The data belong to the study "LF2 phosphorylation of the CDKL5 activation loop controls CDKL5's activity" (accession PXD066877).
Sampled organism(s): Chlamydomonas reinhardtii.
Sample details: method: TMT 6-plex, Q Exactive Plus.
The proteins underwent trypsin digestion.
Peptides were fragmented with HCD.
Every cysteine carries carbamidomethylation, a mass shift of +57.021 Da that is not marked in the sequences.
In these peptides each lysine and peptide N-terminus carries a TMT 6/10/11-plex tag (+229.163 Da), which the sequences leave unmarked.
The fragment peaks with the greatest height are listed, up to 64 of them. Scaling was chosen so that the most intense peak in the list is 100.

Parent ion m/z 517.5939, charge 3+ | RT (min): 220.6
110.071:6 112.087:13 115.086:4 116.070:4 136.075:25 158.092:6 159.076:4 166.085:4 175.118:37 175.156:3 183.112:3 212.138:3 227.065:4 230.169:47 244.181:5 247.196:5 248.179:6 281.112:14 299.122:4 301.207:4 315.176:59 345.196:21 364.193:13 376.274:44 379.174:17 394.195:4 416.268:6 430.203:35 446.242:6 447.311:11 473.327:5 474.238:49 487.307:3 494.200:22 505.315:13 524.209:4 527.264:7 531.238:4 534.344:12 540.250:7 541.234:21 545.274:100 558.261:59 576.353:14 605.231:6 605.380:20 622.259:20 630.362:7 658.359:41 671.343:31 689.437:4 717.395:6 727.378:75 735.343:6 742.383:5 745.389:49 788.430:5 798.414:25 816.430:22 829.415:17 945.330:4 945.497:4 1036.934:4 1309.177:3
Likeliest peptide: DEALSAIQDGM(+15.99)R (99%)
Mods: oxidation on M11
Formula: C60[13C]4H108N17[15N]O24S
Calculated mass: 1549.7609 Da
Matched intensity: 73%
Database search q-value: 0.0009
Observed mass: 1549.760 Da
Stretches of unproven order: G10-M11
Ions assigned: 112.087 [immonium R-NH3], 158.092 [y1-NH3], 159.076 [internal SA], 175.118 [y1], 230.169 [whole tag], 315.176 [y3-CH4SO], 345.196 [b1], 379.174 [y3], 430.203 [y4-CH4SO], 446.242 [a2], 474.238 [b2], 494.200 [y4], 527.264 [b3-H2O], 545.274 [b3], 558.261 [y5-CH4SO], 605.231 [y5-NH3], 622.259 [y5], 630.362 [a4], 658.359 [b4], 671.343 [y6-CH4SO], 717.395 [a5], 727.378 [b5-H2O], 735.343 [y6], 742.383 [y7-CH4SO], 745.389 [b5], 788.430 [a6], 798.414 [b6-H2O], 816.430 [b6], 829.415 [y8-CH4SO]